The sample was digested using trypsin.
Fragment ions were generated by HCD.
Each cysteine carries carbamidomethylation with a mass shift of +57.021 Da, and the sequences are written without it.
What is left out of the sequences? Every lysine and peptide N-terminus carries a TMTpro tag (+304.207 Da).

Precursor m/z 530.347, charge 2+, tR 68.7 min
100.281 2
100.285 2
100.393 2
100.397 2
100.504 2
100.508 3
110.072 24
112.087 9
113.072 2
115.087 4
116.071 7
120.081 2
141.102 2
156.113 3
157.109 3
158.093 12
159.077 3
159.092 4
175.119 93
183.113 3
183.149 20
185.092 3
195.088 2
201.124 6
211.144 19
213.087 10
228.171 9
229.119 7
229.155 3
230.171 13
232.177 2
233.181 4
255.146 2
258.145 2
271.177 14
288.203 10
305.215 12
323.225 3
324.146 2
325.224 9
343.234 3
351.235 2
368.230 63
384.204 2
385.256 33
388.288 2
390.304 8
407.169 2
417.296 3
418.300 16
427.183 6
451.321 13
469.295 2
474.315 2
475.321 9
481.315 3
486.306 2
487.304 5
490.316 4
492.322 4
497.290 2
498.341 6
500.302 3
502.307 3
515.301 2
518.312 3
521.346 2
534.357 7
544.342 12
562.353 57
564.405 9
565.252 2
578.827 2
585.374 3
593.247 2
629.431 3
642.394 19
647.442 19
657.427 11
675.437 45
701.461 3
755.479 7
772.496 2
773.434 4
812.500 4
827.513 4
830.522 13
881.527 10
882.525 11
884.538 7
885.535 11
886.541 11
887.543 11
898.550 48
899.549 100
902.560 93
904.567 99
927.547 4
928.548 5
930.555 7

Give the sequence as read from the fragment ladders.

Precursor at m/z 530.347 and 2+, hence neutral mass 1058.679 Da.

y fragments, read from the C-terminus, starting with one water and one proton (19.018):
y1 175.119: +156.101 = R
y2 288.203: +113.084 = L/I
y3 385.256: +97.053 = P
y4 498.341: +113.085 = L/I
y5 585.374: +87.033 = S
y6 642.394: +57.020 = G
MH+ minus the last y ion: 417.29 = L/I with the terminal +304.21

Stepping through the b ions from the N-terminus, beginning from a proton (1.007):
b1 418.300: +417.293 = L/I with the terminal +304.21
b2 475.321: +57.021 = G
b3 562.353: +87.032 = S
b4 675.437: +113.084 = L/I
b5 772.496: +97.059 = P
How far from the last b ion to MH+ minus water? 269.18 = a mass that would fit L/I + R

The peptide in the match is LGSIPLR, at 1058.677 Da by calculation. The mass differences alone cannot distinguish L from I.

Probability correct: 99%
Identified fragments:
175.12  y1
288.20  y2
385.26  y3
498.34  y4
585.37  y5
642.39  y6
418.30  b1
475.32  b2
562.35  b3
675.44  b4
772.50  b5
157.11  y1-H2O
158.09  y1-NH3
271.18  y2-NH3
368.23  y3-NH3
481.32  y4-NH3
544.34  b3-H2O
657.43  b4-H2O
390.30  a1
534.36  a3
647.44  a4
521.35  prec-H2O 2+
258.15  internal GSI
112.09  R-NH3 immonium
305.22  intact tag